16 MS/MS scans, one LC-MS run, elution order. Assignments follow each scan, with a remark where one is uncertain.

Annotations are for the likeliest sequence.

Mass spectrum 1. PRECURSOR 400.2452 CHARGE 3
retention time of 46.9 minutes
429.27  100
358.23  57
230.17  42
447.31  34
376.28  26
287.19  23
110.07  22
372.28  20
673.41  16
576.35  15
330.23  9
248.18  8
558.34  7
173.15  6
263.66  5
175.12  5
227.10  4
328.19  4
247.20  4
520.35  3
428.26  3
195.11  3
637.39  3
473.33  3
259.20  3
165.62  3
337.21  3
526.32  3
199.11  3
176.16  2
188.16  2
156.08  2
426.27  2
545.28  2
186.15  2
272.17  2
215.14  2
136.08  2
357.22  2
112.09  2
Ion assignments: {"y1": 376.28, "y2": 447.31, "y3": 576.35, "y4": 673.41, "y4^2+": 337.21, "b1": 358.23, "b2": 429.27, "b3": 526.32, "y3-H2O": 558.34, "a1": 330.23, "int(PP)": 195.11, "int(PE-CO)": 199.11, "int(PE)": 227.10, "intact tag": 230.17}
Proposed peptide: [TMT6plex]-QAPPEAK[TMT6plex], probability 99%
Intensity explained: 70%; Cleavages seen: 6 of 6; Taxon: Equus caballus

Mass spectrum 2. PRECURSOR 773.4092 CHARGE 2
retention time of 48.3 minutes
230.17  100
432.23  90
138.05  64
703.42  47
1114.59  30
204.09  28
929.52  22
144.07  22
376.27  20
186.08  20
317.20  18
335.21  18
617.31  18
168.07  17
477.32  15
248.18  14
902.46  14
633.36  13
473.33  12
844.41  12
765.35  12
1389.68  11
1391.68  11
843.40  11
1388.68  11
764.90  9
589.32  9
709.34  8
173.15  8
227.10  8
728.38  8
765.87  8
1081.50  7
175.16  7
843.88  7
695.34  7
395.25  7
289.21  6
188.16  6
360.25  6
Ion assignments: {"y1": 376.27, "y2": 477.32, "y4": 703.42, "y6": 929.52, "y8": 1114.59, "b1": 317.20, "b2": 432.23, "b4": 617.31, "b6": 843.40, "a1": 289.21, "a4": 589.32, "prec-NH3^2+": 764.90, "intact tag": 230.17}
Proposed peptide: [TMT6plex]-SN[Deamidated]GQPEPETK[TMT6plex], probability 99%
Intensity explained: 52%; Cleavages seen: 6 of 9

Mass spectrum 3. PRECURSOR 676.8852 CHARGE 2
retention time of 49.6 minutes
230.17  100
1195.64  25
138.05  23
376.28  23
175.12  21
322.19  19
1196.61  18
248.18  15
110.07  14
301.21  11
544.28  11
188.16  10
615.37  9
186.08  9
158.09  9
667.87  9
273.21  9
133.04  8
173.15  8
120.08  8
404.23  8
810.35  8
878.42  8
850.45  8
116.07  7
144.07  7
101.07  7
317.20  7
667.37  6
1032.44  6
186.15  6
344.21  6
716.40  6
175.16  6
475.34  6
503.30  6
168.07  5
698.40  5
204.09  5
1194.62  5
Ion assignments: {"y1": 376.28, "y2": 475.34, "y5": 850.45, "b1": 317.20, "b2": 404.23, "b3": 503.30, "b6": 878.42, "prec-H2O^2+": 667.87, "imm. Q": 101.07, "imm. C(cam)": 133.04, "intact tag": 230.17}
Proposed peptide: [TMT6plex]-SSVSC[Carbamidomethyl]QVK[TMT6plex], probability 70%

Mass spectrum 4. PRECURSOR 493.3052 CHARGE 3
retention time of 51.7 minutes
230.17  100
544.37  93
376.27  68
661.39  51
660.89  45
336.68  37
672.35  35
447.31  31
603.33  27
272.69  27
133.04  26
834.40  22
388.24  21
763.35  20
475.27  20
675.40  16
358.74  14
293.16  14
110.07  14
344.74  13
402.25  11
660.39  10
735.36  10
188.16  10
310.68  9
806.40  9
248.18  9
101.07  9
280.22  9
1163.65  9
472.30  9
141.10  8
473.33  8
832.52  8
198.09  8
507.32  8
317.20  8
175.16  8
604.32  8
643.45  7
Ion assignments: {"y1": 376.27, "y2": 507.32, "y4": 675.40, "b2^2+": 358.74, "b3^2+": 402.25, "intact tag": 230.17}
Proposed peptide: [TMT6plex]-K[TMT6plex]ESPAMK[TMT6plex], probability 65%

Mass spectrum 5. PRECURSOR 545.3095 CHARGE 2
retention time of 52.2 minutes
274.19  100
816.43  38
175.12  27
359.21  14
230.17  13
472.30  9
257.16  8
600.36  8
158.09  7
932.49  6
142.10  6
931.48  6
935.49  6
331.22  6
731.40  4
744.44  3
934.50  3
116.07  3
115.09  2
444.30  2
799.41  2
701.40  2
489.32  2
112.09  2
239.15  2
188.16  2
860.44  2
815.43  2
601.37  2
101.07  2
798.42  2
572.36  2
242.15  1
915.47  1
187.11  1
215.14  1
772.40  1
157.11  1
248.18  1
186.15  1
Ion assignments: {"y1": 175.12, "y2": 274.19, "y6": 731.40, "b1": 359.21, "b2": 472.30, "b3": 600.36, "b4": 701.40, "b5": 816.43, "y1-H2O": 157.11, "y1-NH3": 158.09, "y2-NH3": 257.16, "b5-H2O": 798.42, "b5-NH3": 799.41, "a1": 331.22, "a2": 444.30, "a3": 572.36, "int(LQ)": 242.15, "imm. Q": 101.07, "imm. R-NH3": 112.09, "intact tag": 230.17}
Proposed peptide: [TMT6plex]-ELQTDVR, probability 99%
Intensity explained: 82%; Cleavages seen: 6 of 6

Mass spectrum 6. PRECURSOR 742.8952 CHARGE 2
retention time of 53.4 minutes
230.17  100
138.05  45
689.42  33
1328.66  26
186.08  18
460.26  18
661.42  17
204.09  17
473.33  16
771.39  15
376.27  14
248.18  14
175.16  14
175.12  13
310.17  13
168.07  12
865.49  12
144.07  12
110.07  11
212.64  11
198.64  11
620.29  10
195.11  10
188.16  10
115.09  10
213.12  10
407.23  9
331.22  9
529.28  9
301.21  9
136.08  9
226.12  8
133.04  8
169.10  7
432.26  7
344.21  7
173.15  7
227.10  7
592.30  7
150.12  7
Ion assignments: none
Proposed peptide: unassigned

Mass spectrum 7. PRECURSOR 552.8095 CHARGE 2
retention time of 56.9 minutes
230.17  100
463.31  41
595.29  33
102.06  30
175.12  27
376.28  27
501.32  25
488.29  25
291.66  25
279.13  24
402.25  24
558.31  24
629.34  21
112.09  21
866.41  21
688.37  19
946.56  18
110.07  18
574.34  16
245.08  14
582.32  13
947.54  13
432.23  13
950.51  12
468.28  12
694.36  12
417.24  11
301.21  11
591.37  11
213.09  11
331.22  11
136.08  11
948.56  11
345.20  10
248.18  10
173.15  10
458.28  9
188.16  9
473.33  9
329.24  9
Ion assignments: none
Proposed peptide: no confident match

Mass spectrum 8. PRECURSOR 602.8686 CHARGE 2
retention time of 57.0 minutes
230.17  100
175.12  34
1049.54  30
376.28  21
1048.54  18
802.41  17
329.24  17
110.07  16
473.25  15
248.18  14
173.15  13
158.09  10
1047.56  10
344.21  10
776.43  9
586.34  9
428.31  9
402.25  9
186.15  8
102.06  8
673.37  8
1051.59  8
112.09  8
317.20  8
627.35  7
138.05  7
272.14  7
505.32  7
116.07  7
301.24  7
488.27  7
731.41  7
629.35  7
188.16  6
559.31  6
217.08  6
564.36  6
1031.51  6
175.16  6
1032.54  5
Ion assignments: {"y1": 376.28, "y2": 505.32, "b1": 317.20, "b3": 488.27, "imm. E": 102.06, "intact tag": 230.17}
Proposed peptide: [TMT6plex]-SGNLVEK[TMT6plex], probability 45%

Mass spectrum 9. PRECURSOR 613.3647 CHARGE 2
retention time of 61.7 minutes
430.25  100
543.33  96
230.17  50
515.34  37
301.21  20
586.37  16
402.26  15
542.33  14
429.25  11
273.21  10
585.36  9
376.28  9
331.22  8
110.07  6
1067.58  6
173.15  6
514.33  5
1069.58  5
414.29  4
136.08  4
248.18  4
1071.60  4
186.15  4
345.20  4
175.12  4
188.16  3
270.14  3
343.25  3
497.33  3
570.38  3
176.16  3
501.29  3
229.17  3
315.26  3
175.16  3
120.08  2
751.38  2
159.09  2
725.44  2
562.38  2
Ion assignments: {"y1": 376.28, "y3": 562.38, "y4": 725.44, "b1": 345.20, "b3": 501.29, "b5": 751.38, "imm. Y": 136.08, "intact tag": 230.17}
Proposed peptide: [TMT6plex]-DGVYSVK[TMT6plex], probability 75%

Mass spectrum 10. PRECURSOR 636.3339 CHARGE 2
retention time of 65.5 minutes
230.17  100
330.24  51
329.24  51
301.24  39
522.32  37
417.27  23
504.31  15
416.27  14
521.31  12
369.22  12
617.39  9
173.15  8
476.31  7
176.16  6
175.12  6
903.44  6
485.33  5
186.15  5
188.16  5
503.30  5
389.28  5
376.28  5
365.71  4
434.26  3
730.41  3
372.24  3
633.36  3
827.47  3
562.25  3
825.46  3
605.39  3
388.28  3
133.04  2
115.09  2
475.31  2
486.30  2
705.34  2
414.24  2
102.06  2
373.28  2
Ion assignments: {"y1": 175.12, "y3": 369.22, "b3": 562.25, "b6": 903.44, "imm. C(cam)": 133.04, "intact tag": 230.17}
Proposed peptide: [TMT6plex]-GC[Carbamidomethyl]DLIDPPR, probability 35%

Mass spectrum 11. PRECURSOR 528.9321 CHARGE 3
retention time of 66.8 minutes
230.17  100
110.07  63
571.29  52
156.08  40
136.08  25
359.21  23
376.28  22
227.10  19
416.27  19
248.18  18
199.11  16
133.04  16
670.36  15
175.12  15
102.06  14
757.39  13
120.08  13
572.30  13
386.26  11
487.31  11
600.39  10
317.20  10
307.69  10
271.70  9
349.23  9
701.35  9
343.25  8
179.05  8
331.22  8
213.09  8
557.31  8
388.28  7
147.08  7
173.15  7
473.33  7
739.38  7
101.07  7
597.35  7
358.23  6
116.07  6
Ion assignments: {"y1": 156.08, "b1": 343.25, "b3^2+": 307.69, "b3-NH3": 597.35, "imm. E": 102.06, "imm. H": 110.07, "imm. F": 120.08, "imm. C(cam)": 133.04, "intact tag": 230.17}
Proposed peptide: [TMT6plex]-LRDPEGPFAGC[Carbamidomethyl]H, probability 30%

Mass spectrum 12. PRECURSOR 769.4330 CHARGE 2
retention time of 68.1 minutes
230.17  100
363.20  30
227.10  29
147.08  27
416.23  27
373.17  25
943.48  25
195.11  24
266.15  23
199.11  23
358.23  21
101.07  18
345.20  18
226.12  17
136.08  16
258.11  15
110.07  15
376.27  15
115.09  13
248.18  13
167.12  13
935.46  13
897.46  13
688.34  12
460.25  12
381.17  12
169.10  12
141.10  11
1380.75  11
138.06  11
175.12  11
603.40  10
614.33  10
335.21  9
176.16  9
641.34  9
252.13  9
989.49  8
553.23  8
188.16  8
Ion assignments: {"y1": 376.27, "y4": 603.40, "b1": 358.23, "b6": 935.46, "imm. Q": 101.07, "imm. Y": 136.08, "intact tag": 230.17}
Proposed peptide: [TMT6plex]-QVYAEDLGGK[TMT6plex], probability 50%

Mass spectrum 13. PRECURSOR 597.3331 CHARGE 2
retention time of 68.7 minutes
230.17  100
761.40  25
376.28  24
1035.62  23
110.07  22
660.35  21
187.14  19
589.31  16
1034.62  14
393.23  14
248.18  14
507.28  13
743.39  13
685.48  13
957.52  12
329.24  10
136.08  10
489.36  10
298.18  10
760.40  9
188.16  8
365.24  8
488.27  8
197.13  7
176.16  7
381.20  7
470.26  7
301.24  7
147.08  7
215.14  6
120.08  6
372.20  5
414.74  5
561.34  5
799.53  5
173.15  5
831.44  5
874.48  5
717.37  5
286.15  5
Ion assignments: {"b3": 488.27, "b4": 589.31, "b5": 660.35, "b6": 761.40, "b7": 874.48, "b3-H2O": 470.26, "b6-H2O": 743.39, "b8-H2O": 957.52, "intact tag": 230.17}
Proposed peptide: [TMT6plex]-SGNTATLTIS, probability 99%
Intensity explained: 40%; Cleavages seen: 5 of 9

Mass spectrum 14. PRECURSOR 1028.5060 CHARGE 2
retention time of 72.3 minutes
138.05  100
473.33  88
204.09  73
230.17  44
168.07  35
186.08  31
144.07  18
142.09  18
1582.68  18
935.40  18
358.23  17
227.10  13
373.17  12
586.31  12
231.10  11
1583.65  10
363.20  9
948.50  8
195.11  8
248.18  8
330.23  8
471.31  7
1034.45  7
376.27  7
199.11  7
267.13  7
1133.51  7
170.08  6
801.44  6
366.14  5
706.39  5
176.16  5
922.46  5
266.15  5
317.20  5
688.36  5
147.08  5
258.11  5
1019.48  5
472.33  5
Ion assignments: {"y1": 376.27, "y2": 473.33, "y6": 922.46, "b1": 358.23, "b2": 471.31, "b4": 688.36, "b5": 801.44, "b8": 1133.51, "b12": 1582.68, "a1": 330.23, "prec-NH3^2+": 1019.48, "intact tag": 230.17}
Proposed peptide: [TMT6plex]-QLC[Carbamidomethyl]GLC[Carbamidomethyl]GDYNGDPK[TMT6plex] as its M+1 isotope, probability 99%
Intensity explained: 32%; Cleavages seen: 7 of 13; Taxon: Equus caballus

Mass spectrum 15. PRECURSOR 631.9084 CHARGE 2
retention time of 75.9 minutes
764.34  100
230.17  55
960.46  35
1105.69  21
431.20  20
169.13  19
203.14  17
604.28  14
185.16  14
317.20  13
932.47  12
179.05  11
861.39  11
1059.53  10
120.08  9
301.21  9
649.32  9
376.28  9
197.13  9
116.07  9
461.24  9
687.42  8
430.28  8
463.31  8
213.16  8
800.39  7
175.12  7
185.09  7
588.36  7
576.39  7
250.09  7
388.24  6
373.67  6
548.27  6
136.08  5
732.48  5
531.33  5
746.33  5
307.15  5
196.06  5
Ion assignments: {"y1": 376.28, "y2": 463.31, "y3": 576.39, "y5": 732.48, "b1": 317.20, "b2": 430.28, "b3": 531.33, "b4": 588.36, "b5": 687.42, "intact tag": 230.17}
Proposed peptide: [TMT6plex]-SLTGVLSK[TMT6plex], probability 90%
Intensity explained: 23%; Cleavages seen: 7 of 7

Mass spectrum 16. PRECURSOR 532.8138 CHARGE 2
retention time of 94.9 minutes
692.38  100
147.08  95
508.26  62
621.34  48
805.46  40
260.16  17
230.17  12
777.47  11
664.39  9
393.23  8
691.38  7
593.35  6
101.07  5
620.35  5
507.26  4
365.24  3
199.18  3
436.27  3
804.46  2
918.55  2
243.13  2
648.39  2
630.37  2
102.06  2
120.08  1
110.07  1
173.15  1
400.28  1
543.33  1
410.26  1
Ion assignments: {"y1": 147.08, "y2": 260.16, "b1": 393.23, "b2": 508.26, "b3": 621.34, "b4": 692.38, "b5": 805.46, "b6": 918.55, "y2-NH3": 243.13, "a1": 365.24, "a3": 593.35, "a4": 664.39, "a5": 777.47, "imm. Q": 101.07, "intact tag": 230.17}
Proposed peptide: [TMT6plex]-YDIALIQ, probability 99%
Intensity explained: 92%; Cleavages seen: 6 of 6

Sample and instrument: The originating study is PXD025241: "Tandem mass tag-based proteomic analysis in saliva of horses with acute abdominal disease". Source species: Equus caballus. Experimental condition: material: saliva; mixed conditions: acute abdominal disease and healthy horses with pooled internal standard. Digestion was done with trypsin. Acquired on Q Exactive Plus.